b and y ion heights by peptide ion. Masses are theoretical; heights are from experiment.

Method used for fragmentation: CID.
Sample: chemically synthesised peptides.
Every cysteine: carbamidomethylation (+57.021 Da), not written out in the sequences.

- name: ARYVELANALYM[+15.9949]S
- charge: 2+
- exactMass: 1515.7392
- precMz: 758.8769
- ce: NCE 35
Product m/z;rel_int;ion
1289.608;2;y11
1264.668;57;b11
1126.545;2;y10
1101.605;90;b10
1027.476;9;y9
988.521;47;b9
917.484;23;b8
898.434;14;y8
803.441;44;b7
785.350;18;y7
732.404;33;b6
723.358;11;y12++
714.313;34;y6
706.356;100;b12++
632.838;18;b11++
619.320;25;b5
600.270;18;y5
551.306;4;b10++
529.233;20;y4
494.764;9;b9++
490.277;12;b4
459.246;3;b8++
416.149;39;y3
402.224;2;b7++
391.209;4;b3
366.706;1;b6++
253.085;12;y2
228.146;1;b2
$$$$

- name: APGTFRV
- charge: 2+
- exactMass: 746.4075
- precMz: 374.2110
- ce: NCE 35
Product m/z;rel_int;ion
676.378;2;y6
579.325;35;y5
522.303;3;y4
421.256;6;y3
338.692;100;y6++
327.166;2;b4
315.672;4;b6++
226.119;1;b3
169.097;9;b2
$$$$

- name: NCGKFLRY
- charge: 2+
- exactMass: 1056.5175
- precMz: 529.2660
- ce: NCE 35
Product m/z;rel_int;ion
943.482;1;y7
876.451;17;b7
783.451;88;y6
726.430;19;y5
720.350;6;b6
607.266;9;b5
598.335;100;y4
472.245;91;y7++
460.197;5;b4
451.266;26;y3
438.729;58;b7++
392.229;8;y6++
360.679;2;b6++
338.182;23;y2
332.102;17;b3
275.081;36;b2
230.602;2;b4++
182.081;39;y1
$$$$

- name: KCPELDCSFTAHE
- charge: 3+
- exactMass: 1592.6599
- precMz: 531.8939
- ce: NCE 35
Product m/z;rel_int;ion
990.402;2;b8
903.370;2;b7
851.335;4;y7
743.339;8;b6
733.290;2;y12++
723.811;20;b12++
691.305;13;y6
655.281;7;b11++
653.274;5;y11++
628.312;6;b5
619.763;6;b10++
604.273;15;y5
569.239;10;b9++
540.227;1;y9++
515.228;5;b4
495.705;100;b8++
483.685;8;y8++
457.204;21;y4
452.189;13;b7++
426.171;13;y7++
372.173;9;b6++
356.156;7;y3
346.156;3;y6++
302.640;4;y5++
289.133;2;b2
285.119;3;y2
229.106;1;y4++
$$$$

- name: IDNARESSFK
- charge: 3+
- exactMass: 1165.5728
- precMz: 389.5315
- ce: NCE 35
Product m/z;rel_int;ion
527.252;100;y9++
469.738;71;y8++
412.717;5;y7++
377.198;2;y6++
229.118;8;b2
$$$$

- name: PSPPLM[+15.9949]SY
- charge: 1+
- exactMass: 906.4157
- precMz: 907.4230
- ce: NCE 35
Product m/z;rel_int;ion
810.370;2;y7
726.349;3;b7
723.338;100;y6
639.317;3;b6
626.285;2;y5
492.282;1;b5
$$$$